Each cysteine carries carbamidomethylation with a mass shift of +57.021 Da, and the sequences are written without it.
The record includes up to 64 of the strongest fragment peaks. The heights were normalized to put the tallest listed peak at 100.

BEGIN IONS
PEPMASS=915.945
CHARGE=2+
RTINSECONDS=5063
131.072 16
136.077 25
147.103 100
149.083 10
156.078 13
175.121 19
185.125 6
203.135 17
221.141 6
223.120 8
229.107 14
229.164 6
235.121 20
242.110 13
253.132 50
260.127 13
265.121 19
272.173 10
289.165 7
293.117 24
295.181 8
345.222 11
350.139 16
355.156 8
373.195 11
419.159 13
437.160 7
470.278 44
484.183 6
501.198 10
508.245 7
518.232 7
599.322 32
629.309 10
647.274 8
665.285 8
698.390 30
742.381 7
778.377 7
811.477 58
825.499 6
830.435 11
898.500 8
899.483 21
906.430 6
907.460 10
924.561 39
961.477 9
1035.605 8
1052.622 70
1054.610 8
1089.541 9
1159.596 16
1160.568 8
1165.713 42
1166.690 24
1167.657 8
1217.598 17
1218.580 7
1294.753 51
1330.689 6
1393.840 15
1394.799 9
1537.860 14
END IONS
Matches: {"DAENAIQQMGGQWLGGR": "80%"}
Matched peaks: 175.12 (y_1), 289.17 (y_3), 501.20 (b_5), 830.44 (y_8), 961.48 (y_9), 1089.54 (y_10), 1217.60 (y_11), 1330.69 (y_12)

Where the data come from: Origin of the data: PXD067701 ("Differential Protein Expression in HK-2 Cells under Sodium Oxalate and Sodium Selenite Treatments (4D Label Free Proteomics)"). Origin (species): Homo sapiens. Recorded for this sample: strain: HK-2; material: cells. Proteins were subjected to digestion with trypsin. MS instrument: Q Exactive | fragmentation: HCD.